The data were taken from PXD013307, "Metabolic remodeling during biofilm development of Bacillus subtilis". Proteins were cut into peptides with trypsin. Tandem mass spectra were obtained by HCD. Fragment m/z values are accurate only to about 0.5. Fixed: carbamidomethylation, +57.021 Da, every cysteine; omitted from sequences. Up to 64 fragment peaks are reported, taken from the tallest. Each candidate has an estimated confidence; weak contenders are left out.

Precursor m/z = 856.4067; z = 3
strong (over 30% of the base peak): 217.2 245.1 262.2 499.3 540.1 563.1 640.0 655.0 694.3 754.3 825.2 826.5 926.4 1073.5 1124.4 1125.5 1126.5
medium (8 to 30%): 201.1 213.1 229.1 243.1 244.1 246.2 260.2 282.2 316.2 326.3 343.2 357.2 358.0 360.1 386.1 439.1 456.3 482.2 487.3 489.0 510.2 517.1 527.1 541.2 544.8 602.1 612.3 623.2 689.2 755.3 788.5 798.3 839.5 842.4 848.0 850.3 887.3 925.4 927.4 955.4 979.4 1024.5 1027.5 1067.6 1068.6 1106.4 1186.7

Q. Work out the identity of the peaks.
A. 262.2 y2; 540.1 y4; 754.3 y6; 825.2 y7; 926.4 y8; 1027.5 y9; 1124.4 y10; 1126.5 y20++; 245.1 b2; 316.2 b3; 517.1 b5; 842.4 b8; 955.4 b9; 244.1 y2-H2O; 360.1 y3-NH3; 1106.4 y10-H2O; 217.2 a2; 850.3 p-H2O+++; 755.3 y6 isotope; 927.4 y8 isotope; 1125.5 y10 isotope

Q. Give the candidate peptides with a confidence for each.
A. MLASNPDLLMLDEPTTAVDYDSR [very strong, 99%]

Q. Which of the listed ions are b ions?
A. b2, b3, b5, b8 and b9.